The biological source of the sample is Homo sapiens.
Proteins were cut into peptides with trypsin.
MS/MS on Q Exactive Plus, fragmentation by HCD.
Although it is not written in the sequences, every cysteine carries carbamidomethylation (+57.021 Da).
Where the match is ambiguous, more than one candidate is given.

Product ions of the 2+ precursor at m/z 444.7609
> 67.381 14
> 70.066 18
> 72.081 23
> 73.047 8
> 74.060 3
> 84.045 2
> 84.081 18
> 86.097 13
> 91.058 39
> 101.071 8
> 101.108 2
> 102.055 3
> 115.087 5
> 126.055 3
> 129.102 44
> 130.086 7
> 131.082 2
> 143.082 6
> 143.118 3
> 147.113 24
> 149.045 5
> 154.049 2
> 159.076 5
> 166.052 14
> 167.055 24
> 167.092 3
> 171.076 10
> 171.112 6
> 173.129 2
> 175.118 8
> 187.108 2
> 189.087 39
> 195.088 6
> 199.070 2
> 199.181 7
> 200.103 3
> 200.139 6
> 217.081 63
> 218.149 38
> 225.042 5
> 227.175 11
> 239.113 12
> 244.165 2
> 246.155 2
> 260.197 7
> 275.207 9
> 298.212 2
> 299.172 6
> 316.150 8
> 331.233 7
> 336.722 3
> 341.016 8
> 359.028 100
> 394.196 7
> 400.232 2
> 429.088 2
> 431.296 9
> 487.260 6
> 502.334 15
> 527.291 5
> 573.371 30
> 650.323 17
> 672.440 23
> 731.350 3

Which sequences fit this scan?
SEVAAGVKK (0.99)

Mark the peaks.
147.11 y1; 275.21 y2; 431.30 y4; 502.33 y5; 573.37 y6; 672.44 y7; 336.72 y7^2+; 217.08 b2; 316.15 b3; 129.10 y1-H2O; 130.09 y1-NH3; 199.07 b2-H2O; 189.09 a2; 200.10 int. AAG; 299.17 int. VAAG; 72.08 imm V; 84.05 imm E-H2O; 84.08 imm K-NH3; 101.11 imm K; 102.06 imm E